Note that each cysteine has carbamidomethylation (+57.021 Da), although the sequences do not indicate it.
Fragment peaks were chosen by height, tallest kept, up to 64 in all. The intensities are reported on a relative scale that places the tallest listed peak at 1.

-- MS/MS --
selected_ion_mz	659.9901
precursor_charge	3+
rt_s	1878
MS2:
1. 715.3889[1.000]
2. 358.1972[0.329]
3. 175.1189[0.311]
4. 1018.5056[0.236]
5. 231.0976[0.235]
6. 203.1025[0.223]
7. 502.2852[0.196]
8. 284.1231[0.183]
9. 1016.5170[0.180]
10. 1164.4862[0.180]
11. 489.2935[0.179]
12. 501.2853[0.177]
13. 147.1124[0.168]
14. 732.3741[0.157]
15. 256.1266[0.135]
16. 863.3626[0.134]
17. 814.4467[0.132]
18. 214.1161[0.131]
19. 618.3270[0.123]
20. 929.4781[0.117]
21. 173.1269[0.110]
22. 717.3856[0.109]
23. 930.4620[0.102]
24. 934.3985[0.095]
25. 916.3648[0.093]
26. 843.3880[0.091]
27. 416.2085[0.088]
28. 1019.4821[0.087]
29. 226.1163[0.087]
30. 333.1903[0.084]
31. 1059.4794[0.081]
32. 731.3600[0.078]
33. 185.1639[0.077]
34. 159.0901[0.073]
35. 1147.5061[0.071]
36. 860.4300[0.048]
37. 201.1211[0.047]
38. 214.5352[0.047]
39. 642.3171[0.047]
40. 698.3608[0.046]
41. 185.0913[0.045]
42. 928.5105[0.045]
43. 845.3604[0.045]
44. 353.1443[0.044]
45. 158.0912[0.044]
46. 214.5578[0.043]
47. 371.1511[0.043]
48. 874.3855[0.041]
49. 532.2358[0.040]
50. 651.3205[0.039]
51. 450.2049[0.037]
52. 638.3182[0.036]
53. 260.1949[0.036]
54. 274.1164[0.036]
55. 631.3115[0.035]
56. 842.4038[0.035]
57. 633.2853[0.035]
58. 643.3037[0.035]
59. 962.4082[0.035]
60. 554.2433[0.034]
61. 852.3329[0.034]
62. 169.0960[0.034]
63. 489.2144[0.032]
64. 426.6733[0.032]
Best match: TETNKSDSVSDVPEWKR
Confidence: 0.99
Other contenders: none
PTMs: none
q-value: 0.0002
Measured neutral mass: 1976.948 Da
Order taken from the database: T1-E2, T3-S8, W15-K16
Peaks accounted for: y5 at 715.3889; y5²⁺ at 358.1972; y1 at 175.1189; b2 at 231.0976; a2 at 203.1025; y8 at 1016.5170; b11 at 1164.4862; y3 at 489.2935; b8 at 863.3626; y6 at 814.4467; y4 at 618.3270; y7 at 929.4781; imm W at 159.0901; y5-NH3 at 698.3608; b8-H2O at 845.3604; y1-NH3 at 158.0912; b6-H2O at 643.3037

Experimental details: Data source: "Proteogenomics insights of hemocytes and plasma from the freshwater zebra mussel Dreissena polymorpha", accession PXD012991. Taxon: Dreissena polymorpha. The enzyme used for digestion was trypsin. For these measurements the instrument was Q Exactive.